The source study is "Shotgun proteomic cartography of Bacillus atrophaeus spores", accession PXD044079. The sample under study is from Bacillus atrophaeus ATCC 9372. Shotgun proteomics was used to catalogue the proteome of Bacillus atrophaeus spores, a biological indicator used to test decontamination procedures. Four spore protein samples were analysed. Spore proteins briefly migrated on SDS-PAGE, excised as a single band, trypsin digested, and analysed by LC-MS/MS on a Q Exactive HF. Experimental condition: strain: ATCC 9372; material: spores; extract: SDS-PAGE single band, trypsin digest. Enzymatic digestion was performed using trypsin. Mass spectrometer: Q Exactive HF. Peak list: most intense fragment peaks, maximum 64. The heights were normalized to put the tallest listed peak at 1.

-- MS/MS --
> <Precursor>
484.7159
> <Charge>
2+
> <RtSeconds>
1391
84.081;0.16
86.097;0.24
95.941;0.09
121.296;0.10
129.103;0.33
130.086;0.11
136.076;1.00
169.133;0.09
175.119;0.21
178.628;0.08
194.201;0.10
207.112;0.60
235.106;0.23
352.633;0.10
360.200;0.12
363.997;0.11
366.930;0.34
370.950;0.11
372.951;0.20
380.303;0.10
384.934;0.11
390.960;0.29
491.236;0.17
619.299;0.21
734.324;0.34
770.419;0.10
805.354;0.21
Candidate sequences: {"YADQMGQR": "99%"}
PTMs: none
Molecular formula: C39H61N13O14S
Calculated mass: 967.4182 Da
Mass error: -0.9 ppm
Matched intensity: 53%
Protein's organism: Bacillus atrophaeus
Order taken from the database: G6-Q7
What each peak is:
136.076 → Imm-Y
175.119 → y(1)+
207.112 → a(2)+
235.106 → b(2)+
360.200 → y(3)+
491.236 → y(4)+
619.299 → y(5)+
734.324 → y(6)+
805.354 → y(7)+